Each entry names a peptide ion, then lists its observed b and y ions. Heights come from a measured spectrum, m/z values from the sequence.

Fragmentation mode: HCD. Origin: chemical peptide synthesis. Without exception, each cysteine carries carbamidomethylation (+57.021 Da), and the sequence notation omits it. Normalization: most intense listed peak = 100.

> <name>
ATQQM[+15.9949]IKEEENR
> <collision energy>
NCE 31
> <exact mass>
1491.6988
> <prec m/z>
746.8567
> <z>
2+
|| M/Z || Abund (%) || assignment ||
|| 175.119 || 28.22 || y1 ||
|| 289.162 || 49.19 || y2 ||
|| 418.204 || 17.14 || y3 ||
|| 547.247 || 48.39 || y4 ||
|| 596.785 || 30.62 || y9++ ||
|| 660.814 || 26.25 || y10++ ||
|| 676.290 || 68.41 || y5 ||
|| 689.329 || 16.53 || b6 ||
|| 804.385 || 100.00 || y6 ||
|| 917.469 || 61.72 || y7 ||
|| 1064.504 || 16.85 || y8 ||
$$$$

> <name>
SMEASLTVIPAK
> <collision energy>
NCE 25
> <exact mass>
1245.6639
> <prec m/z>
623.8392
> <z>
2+
|| M/Z || Abund (%) || assignment ||
|| 147.113 || 7.02 || y1 ||
|| 218.150 || 1.77 || y2 ||
|| 219.080 || 54.35 || b2 ||
|| 315.203 || 100.00 || y3 ||
|| 348.122 || 32.74 || b3 ||
|| 419.159 || 16.96 || b4 ||
|| 428.287 || 24.48 || y4 ||
|| 506.192 || 7.29 || b5 ||
|| 514.803 || 3.85 || y10++ ||
|| 527.355 || 14.16 || y5 ||
|| 580.323 || 3.51 || y11++ ||
|| 619.276 || 3.75 || b6 ||
|| 628.403 || 52.25 || y6 ||
|| 720.323 || 4.17 || b7 ||
|| 741.487 || 25.90 || y7 ||
|| 819.392 || 6.12 || b8 ||
|| 828.519 || 62.06 || y8 ||
|| 899.556 || 61.18 || y9 ||
|| 932.476 || 4.46 || b9 ||
|| 1028.599 || 80.32 || y10 ||
$$$$

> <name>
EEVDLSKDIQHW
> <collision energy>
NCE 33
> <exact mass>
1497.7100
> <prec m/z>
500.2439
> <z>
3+
|| M/Z || Abund (%) || assignment ||
|| 205.097 || 18.41 || y1 ||
|| 259.092 || 10.31 || b2 ||
|| 342.156 || 48.14 || y2 ||
|| 413.714 || 16.09 || y6++ ||
|| 457.230 || 53.12 || y7++ ||
|| 470.215 || 9.26 || y3 ||
|| 513.772 || 44.70 || y8++ ||
|| 571.285 || 100.00 || y9++ ||
|| 583.299 || 12.83 || y4 ||
|| 620.820 || 32.69 || y10++ ||
|| 698.326 || 36.25 || y5 ||
|| 826.421 || 13.43 || y6 ||
|| 913.453 || 23.32 || y7 ||
|| 1026.537 || 3.21 || y8 ||
|| 1141.564 || 2.23 || y9 ||
$$$$

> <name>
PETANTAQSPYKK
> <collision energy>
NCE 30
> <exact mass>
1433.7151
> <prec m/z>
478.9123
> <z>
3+
|| M/Z || Abund (%) || assignment ||
|| 147.113 || 20.76 || y1 ||
|| 227.103 || 33.76 || b2 ||
|| 268.166 || 18.07 || y4++ ||
|| 275.208 || 29.47 || y2 ||
|| 311.682 || 14.11 || y5++ ||
|| 328.150 || 19.24 || b3 ||
|| 375.711 || 5.80 || y6++ ||
|| 399.187 || 24.29 || b4 ||
|| 411.229 || 5.89 || y7++ ||
|| 438.271 || 12.83 || y3 ||
|| 461.753 || 8.30 || y8++ ||
|| 513.230 || 55.08 || b5 ||
|| 518.775 || 12.40 || y9++ ||
|| 535.324 || 97.71 || y4 ||
|| 554.293 || 6.57 || y10++ ||
|| 604.817 || 34.91 || y11++ ||
|| 614.278 || 55.03 || b6 ||
|| 622.356 || 100.00 || y5 ||
|| 669.338 || 23.17 || y12++ ||
|| 685.315 || 18.82 || b7 ||
|| 750.414 || 99.37 || y6 ||
|| 813.374 || 4.10 || b8 ||
|| 821.452 || 33.40 || y7 ||
|| 900.406 || 2.14 || b9 ||
|| 922.499 || 13.99 || y8 ||
|| 1036.542 || 11.22 || y9 ||
$$$$

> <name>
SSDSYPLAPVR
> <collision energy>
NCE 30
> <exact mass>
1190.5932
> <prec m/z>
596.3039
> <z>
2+
|| M/Z || Abund (%) || assignment ||
|| 175.071 || 5.51 || b2 ||
|| 175.119 || 1.80 || y1 ||
|| 274.187 || 0.21 || y2 ||
|| 290.098 || 5.46 || b3 ||
|| 326.711 || 8.36 || y6++ ||
|| 371.240 || 7.65 || y3 ||
|| 377.130 || 6.48 || b4 ||
|| 408.242 || 1.29 || y7++ ||
|| 442.277 || 5.85 || y4 ||
|| 540.194 || 2.13 || b5 ||
|| 555.361 || 4.12 || y5 ||
|| 637.246 || 0.16 || b6 ||
|| 652.414 || 100.00 || y6 ||
|| 815.477 || 8.48 || y7 ||
|| 821.368 || 0.16 || b8 ||
|| 902.509 || 6.50 || y8 ||
|| 1017.536 || 5.33 || y9 ||
|| 1104.568 || 0.20 || y10 ||
$$$$

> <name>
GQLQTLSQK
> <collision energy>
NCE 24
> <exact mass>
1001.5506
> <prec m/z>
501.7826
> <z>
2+
|| M/Z || Abund (%) || assignment ||
|| 147.113 || 9.17 || y1 ||
|| 186.087 || 100.00 || b2 ||
|| 275.171 || 3.72 || y2 ||
|| 299.171 || 23.63 || b3 ||
|| 352.701 || 1.48 || y6++ ||
|| 362.203 || 28.98 || y3 ||
|| 409.243 || 19.67 || y7++ ||
|| 427.230 || 4.00 || b4 ||
|| 473.272 || 2.61 || y8++ ||
|| 475.287 || 11.63 || y4 ||
|| 528.278 || 2.37 || b5 ||
|| 576.335 || 40.28 || y5 ||
|| 641.362 || 3.00 || b6 ||
|| 704.394 || 47.27 || y6 ||
|| 728.394 || 0.62 || b7 ||
|| 817.478 || 71.29 || y7 ||
|| 856.452 || 0.63 || b8 ||
$$$$

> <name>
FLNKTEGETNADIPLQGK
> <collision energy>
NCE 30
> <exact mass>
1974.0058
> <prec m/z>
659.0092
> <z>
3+
|| M/Z || Abund (%) || assignment ||
|| 147.113 || 7.60 || y1 ||
|| 204.134 || 12.46 || y2 ||
|| 261.160 || 15.88 || b2 ||
|| 271.668 || 8.96 || y5++ ||
|| 332.193 || 12.04 || y3 ||
|| 375.203 || 3.31 || b3 ||
|| 445.277 || 4.23 || y4 ||
|| 460.230 || 3.06 || b8++ ||
|| 503.298 || 2.95 || b4 ||
|| 510.753 || 2.15 || b9++ ||
|| 542.330 || 100.00 || y5 ||
|| 567.775 || 4.49 || b10++ ||
|| 603.293 || 8.81 || b11++ ||
|| 655.414 || 18.88 || y6 ||
|| 660.807 || 6.47 || b12++ ||
|| 733.388 || 5.58 || b6 ||
|| 765.875 || 3.23 || b14++ ||
|| 770.441 || 27.91 || y7 ||
|| 790.409 || 3.96 || b7 ||
|| 841.478 || 12.73 || y8 ||
|| 857.934 || 3.62 || y16++ ||
|| 914.476 || 1.98 || y17++ ||
|| 919.452 || 10.07 || b8 ||
|| 955.521 || 5.99 || y9 ||
|| 1020.500 || 4.11 || b9 ||
|| 1056.568 || 2.49 || y10 ||
|| 1320.607 || 6.03 || b12 ||
$$$$

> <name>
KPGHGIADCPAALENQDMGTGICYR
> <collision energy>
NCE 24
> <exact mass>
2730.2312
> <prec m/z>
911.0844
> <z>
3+
|| M/Z || Abund (%) || assignment ||
|| 175.119 || 8.61 || y1 ||
|| 226.155 || 6.61 || b2 ||
|| 338.182 || 10.82 || y2 ||
|| 420.235 || 3.02 || b4 ||
|| 468.721 || 7.65 || b9++ ||
|| 498.213 || 47.24 || y3 ||
|| 517.248 || 11.01 || b10++ ||
|| 552.766 || 40.23 || b11++ ||
|| 588.285 || 100.00 || b12++ ||
|| 590.341 || 5.33 || b6 ||
|| 600.760 || 3.44 || y10++ ||
|| 611.297 || 7.93 || y4 ||
|| 644.827 || 58.98 || b13++ ||
|| 657.782 || 9.34 || y11++ ||
|| 661.378 || 2.86 || b7 ||
|| 668.318 || 33.94 || y5 ||
|| 709.348 || 54.64 || b14++ ||
|| 722.303 || 3.42 || y12++ ||
|| 766.370 || 24.15 || b15++ ||
|| 769.366 || 15.53 || y6 ||
|| 776.405 || 12.92 || b8 ||
|| 778.845 || 6.57 || y13++ ||
|| 814.364 || 3.21 || y14++ ||
|| 826.388 || 59.57 || y7 ||
|| 830.399 || 36.16 || b16++ ||
|| 887.912 || 33.57 || b17++ ||
|| 898.409 || 11.29 || y16++ ||
|| 936.436 || 18.23 || b9 ||
|| 953.433 || 26.46 || b18++ ||
|| 957.428 || 38.16 || y8 ||
|| 978.424 || 4.10 || y17++ ||
|| 981.943 || 12.57 || b19++ ||
|| 1032.467 || 16.42 || b20++ ||
|| 1033.488 || 8.69 || b10 ||
|| 1060.978 || 7.95 || b21++ ||
|| 1072.455 || 48.61 || y9 ||
|| 1104.526 || 14.36 || b11 ||
|| 1117.520 || 18.96 || b22++ ||
|| 1175.563 || 22.22 || b12 ||
|| 1197.535 || 2.65 || b23++ ||
|| 1200.514 || 19.36 || y10 ||
|| 1253.549 || 1.15 || y23++ ||
|| 1279.067 || 1.55 || b24++ ||
|| 1288.647 || 14.47 || b13 ||
|| 1314.557 || 32.67 || y11 ||
|| 1417.689 || 11.52 || b14 ||
|| 1443.599 || 22.68 || y12 ||
|| 1531.732 || 3.52 || b15 ||
|| 1556.683 || 8.64 || y13 ||
|| 1627.720 || 5.11 || y14 ||
$$$$

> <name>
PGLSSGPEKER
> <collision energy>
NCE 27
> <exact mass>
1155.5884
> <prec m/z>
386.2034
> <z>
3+
|| M/Z || Abund (%) || assignment ||
|| 155.081 || 15.59 || b2 ||
|| 175.119 || 8.33 || y1 ||
|| 216.632 || 2.00 || y3++ ||
|| 268.166 || 4.40 || b3 ||
|| 304.162 || 6.35 || y2 ||
|| 329.680 || 23.29 || y5++ ||
|| 355.198 || 2.00 || b4 ||
|| 358.190 || 17.16 || y6++ ||
|| 401.706 || 17.80 || y7++ ||
|| 432.257 || 15.25 || y3 ||
|| 442.230 || 0.85 || b5 ||
|| 445.222 || 47.31 || y8++ ||
|| 499.251 || 9.50 || b6 ||
|| 501.764 || 22.22 || y9++ ||
|| 530.275 || 100.00 || y10++ ||
|| 561.299 || 13.76 || y4 ||
|| 658.352 || 13.84 || y5 ||
|| 715.373 || 11.07 || y6 ||
|| 725.346 || 1.27 || b8 ||
|| 802.405 || 11.02 || y7 ||
|| 889.437 || 15.59 || y8 ||
$$$$

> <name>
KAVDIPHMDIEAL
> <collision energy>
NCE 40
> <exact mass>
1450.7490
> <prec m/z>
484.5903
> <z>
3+
|| M/Z || Abund (%) || assignment ||
|| 132.102 || 100.00 || y1 ||
|| 200.139 || 13.06 || b2 ||
|| 203.139 || 31.49 || y2 ||
|| 299.208 || 9.77 || b3 ||
|| 381.219 || 26.68 || b7++ ||
|| 414.235 || 14.98 || b4 ||
|| 446.739 || 4.25 || b8++ ||
|| 504.253 || 97.95 || b9++ ||
|| 527.319 || 23.21 || b5 ||
|| 560.795 || 3.94 || b10++ ||
|| 624.372 || 10.95 || b6 ||
|| 761.430 || 8.80 || b7 ||
|| 892.471 || 2.15 || b8 ||
|| 1007.498 || 4.92 || b9 ||
$$$$